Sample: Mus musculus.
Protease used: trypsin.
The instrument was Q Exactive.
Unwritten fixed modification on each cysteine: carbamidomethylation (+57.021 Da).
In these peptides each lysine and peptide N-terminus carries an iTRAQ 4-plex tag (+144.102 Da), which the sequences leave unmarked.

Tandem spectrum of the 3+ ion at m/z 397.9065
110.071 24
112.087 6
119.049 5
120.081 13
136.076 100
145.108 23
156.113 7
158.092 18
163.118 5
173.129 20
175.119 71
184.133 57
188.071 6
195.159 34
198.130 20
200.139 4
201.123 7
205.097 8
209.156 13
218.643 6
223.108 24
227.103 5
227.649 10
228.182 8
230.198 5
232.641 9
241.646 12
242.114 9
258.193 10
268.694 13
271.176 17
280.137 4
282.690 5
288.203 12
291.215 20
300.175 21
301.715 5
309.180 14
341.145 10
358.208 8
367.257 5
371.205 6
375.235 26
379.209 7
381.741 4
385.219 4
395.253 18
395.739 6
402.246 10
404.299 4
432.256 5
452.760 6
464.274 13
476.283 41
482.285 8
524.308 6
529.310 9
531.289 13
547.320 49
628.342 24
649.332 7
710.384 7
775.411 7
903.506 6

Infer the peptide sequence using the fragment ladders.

With a charge of 3+, the precursor at m/z 397.9065 amounts to 1190.698 Da as a neutral molecule.

y series, read from the C-terminus, beginning at water plus a proton (19.018):
y1 175.119: +156.101 = R
y2 288.203: +113.084 = L/I
y3 402.246: +114.043 = N
y4 531.289: +129.043 = E
y5 628.342: +97.053 = P
y6 775.411: +147.069 = F
Last y -> MH+ (whole peptide): 416.29 = K(+144.10) with the terminal +144.10

The peptide KFPENIR is the match, with a theoretical mass of 1190.702 Da. The ladders do not distinguish L from I.

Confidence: 0.99
Labelled peaks:
175.119 → y1
628.342 → y5
145.108 → intact tag
158.092 → y1-NH3
271.176 → y2-NH3
209.156 → b1++
120.081 → imm F
531.289 → y4
288.203 → y2
341.145 → internal PEN
402.246 → y3
775.411 → y6
395.739 → b4++
452.760 → b5++
112.087 → imm R-NH3
282.690 → b2++
385.219 → y3-NH3